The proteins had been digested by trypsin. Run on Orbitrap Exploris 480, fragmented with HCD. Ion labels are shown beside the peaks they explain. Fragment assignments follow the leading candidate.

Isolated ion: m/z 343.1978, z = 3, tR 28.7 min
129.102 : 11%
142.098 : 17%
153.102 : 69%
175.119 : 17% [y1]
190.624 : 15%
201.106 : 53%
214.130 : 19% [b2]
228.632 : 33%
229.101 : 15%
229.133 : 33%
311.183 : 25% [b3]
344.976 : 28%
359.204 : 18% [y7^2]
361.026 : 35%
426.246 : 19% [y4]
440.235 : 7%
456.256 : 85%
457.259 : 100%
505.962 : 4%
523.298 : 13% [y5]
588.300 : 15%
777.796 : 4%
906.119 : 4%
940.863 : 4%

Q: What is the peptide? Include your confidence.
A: RGPPPPPPGR [99%]

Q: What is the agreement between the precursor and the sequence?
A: From the calculated m/z, 343.1980, an error of -0.7 ppm follows.

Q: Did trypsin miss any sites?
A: The sequence shows 1: after R1.

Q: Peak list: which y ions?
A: y1, y4, y5 and y7.